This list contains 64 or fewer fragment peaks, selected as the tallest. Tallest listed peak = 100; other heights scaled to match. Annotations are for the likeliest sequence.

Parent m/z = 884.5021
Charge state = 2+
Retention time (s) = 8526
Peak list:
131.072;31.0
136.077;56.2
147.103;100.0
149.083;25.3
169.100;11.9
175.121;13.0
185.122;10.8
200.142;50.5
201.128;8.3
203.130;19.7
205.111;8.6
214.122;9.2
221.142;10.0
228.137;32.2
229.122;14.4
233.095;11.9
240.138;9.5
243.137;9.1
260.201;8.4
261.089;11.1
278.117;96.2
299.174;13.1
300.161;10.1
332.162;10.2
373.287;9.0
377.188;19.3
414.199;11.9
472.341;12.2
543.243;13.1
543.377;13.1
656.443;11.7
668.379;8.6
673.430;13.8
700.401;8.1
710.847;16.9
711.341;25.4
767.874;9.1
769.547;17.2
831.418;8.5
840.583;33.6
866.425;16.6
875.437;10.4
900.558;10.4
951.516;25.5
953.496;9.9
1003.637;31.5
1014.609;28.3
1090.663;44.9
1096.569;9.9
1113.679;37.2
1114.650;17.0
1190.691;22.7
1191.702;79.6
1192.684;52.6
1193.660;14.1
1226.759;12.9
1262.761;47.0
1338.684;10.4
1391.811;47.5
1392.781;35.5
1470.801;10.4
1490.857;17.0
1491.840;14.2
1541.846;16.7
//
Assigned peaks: 175.12 [y1 +R]; 543.38 [y5]; 656.44 [y6 +L]; 769.55 [y7 +L]; 840.58 [y8 +A]; 1003.64 [y9 +Y]; 1090.66 [y10 +S]; 1191.70 [y11 +T]; 1262.76 [y12 +A]; 1391.81 [y13 +E]; 1490.86 [y14 +V]; 278.12 [b2 +YN]; 377.19 [b3 +V]; 261.09 [b2-NH3]; 414.20 [internal-NVEA]; 136.08 [imm(Y)]
Call: YNVEATSYALLALLAR (99%)
Calculated monoisotopic mass: 1766.9567 Da
Explained intensity: 38%
Source protein: Complement C3 (C3, Q2UVX4)
Protein positions: 1227-1242
Observed mass: 1766.990 Da
Termini: one end was not made by the enzyme
Residues whose order the peaks leave open: Y1-N2, A12-A15

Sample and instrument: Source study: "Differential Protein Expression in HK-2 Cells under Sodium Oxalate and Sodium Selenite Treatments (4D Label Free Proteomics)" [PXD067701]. Sample source (organism): Homo sapiens. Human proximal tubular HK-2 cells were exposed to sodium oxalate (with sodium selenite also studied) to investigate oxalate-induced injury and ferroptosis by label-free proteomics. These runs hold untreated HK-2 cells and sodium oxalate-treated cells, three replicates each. Sample details: strain: HK-2; material: cells; treatment: sodium oxalate. enzyme=trypsin. Tandem mass spectra were obtained on Q Exactive by means of HCD fragmentation.